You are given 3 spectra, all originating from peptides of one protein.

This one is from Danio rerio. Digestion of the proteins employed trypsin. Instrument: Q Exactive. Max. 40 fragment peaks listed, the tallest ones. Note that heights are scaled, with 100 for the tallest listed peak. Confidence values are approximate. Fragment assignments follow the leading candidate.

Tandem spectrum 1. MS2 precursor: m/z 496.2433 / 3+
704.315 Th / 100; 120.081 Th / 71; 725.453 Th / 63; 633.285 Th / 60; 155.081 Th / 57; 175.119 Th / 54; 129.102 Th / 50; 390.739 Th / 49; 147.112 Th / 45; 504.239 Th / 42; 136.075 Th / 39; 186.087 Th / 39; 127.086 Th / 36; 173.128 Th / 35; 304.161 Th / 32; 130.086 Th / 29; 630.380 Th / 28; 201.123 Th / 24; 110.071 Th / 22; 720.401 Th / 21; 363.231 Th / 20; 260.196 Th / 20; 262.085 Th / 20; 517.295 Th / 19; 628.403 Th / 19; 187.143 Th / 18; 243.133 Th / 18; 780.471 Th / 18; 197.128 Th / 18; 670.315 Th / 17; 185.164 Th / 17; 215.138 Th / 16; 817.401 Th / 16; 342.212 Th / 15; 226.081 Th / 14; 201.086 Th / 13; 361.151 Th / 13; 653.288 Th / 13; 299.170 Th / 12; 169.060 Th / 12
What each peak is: 175.119 y1, 304.161 y2, 504.239 y4, 633.285 y5, 704.315 y6, 817.401 y7, 186.087 b2, 299.170 b3, 670.315 b6, 169.060 b2-NH3, 653.288 b6-NH3
Assignment: ANLENQIAEAEER, 99%

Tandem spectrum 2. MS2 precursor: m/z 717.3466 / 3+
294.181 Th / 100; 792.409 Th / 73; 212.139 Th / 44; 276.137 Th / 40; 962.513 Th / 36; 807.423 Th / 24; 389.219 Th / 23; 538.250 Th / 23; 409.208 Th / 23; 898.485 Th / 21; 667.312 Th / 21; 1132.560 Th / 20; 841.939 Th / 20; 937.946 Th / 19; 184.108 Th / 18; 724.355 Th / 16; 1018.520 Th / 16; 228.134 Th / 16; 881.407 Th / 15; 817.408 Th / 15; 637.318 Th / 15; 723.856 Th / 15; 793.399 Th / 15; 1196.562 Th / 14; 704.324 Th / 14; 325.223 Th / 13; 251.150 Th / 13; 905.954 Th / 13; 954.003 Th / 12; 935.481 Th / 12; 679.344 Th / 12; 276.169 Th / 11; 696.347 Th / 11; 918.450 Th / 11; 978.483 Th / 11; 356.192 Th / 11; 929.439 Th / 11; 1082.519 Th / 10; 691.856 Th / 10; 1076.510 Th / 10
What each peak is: 294.181 y2, 409.208 y3, 538.250 y4, 637.318 y5, 807.423 y7, 935.481 y8, 1082.519 y9, 1196.562 y10, 667.312 y11²⁺, 723.856 y12²⁺, 881.407 y15²⁺, 937.946 y16²⁺, 276.137 b2, 389.219 b3, 704.324 b6, 817.408 b7, 276.169 y2-H2O, 918.450 y8-NH3, 1018.520 y9-CH4SO, 1132.560 y10-CH4SO, 691.856 y12-CH4SO²⁺, 905.954 y16-CH4SO²⁺, 929.439 y16-NH3²⁺, 212.139 b2-CH4SO, 325.223 b3-CH4SO, 251.150 internal LH, 724.355 y12²⁺ M+1
Assignment: M[+15.9949]KLEADLHNM[+15.9949]QGLVEDFK, 99%

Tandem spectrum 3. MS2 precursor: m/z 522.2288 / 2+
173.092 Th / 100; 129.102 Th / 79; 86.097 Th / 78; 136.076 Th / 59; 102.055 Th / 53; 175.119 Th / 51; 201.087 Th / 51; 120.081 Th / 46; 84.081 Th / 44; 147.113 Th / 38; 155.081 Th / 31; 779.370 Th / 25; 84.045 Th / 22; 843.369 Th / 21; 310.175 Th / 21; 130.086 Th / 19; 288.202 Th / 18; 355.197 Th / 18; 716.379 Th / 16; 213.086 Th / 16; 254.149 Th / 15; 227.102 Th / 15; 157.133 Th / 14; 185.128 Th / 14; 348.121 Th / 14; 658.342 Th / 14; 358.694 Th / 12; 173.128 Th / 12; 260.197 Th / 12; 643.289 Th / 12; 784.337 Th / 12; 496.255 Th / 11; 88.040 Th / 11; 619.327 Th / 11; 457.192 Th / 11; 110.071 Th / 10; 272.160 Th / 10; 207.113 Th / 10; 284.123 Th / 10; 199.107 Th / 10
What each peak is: 147.113 y1, 310.175 y2, 496.255 y3, 643.289 y4, 843.369 y6, 201.087 b2, 129.102 y1-H2O, 130.086 y1-NH3, 779.370 y6-CH4SO, 173.092 a2, 348.121 internal AEM[+15.9949], 84.045 imm. E-H2O, 84.081 imm. K-NH3, 102.055 imm. E, 136.076 imm. Y
Assignment: AEAEM[+15.9949]WYK, 99%

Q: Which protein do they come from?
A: Keratin, type II cytoskeletal 8 (krt8, Q6NWF6).

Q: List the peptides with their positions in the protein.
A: MKLEADLHNMQGLVEDFK (183-200), AEAEMWYK (300-307), ANLENQIAEAEER (353-365).

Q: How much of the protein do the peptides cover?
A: That is 39 of 520 residues, so 8%.